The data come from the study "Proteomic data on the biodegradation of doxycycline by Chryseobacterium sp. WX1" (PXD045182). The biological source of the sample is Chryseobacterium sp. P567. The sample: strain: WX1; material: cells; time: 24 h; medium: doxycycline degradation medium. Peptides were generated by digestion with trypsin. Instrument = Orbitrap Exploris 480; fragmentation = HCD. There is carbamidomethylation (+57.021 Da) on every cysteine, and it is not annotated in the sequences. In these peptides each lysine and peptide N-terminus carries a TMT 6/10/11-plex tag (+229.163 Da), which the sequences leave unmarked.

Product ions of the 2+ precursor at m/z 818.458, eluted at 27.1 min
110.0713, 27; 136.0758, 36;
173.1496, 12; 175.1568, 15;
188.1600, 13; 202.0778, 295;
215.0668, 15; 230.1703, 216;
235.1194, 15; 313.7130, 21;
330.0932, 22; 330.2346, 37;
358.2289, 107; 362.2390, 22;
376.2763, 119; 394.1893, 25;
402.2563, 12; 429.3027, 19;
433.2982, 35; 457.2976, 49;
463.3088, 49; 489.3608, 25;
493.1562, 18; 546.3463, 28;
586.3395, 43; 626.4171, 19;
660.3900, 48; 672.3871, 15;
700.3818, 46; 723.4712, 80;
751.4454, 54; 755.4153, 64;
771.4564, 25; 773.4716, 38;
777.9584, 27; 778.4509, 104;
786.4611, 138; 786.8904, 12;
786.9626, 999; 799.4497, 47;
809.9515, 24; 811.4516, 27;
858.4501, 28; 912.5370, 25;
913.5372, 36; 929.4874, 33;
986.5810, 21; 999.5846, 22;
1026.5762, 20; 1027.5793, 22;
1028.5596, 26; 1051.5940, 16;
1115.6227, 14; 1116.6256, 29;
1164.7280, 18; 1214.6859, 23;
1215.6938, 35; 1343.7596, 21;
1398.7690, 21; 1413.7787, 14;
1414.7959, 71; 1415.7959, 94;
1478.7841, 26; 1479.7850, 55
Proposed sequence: QVENVLNM(ox)SK
Match probability: 0.99
Modified residues: oxidation on M8; Elemental formula: C64[13C]8H124N16[15N]2O22S; Residues whose order the peaks leave open: none
Fragment ions: {"376.2763": "y1 +K", "463.3088": "y2 +S", "358.2289": "b1 +Q", "457.2976": "b2 +V", "586.3395": "b3 +E", "700.3818": "b4 +N", "799.4497": "b5 +V", "912.5370": "b6 +L", "1026.5762": "b7 +N", "546.3463": "y3-CH4SO", "660.3900": "y4-CH4SO", "773.4716": "y5-CH4SO", "986.5810": "y7-CH4SO", "1115.6227": "y8-CH4SO", "330.2346": "a1", "429.3027": "a2", "672.3871": "a4", "771.4564": "a5", "786.4611": "precursor-CH4SO++", "809.9515": "precursor-NH3++", "230.1703": "intact tag", "1027.5793": "b7 isotope"}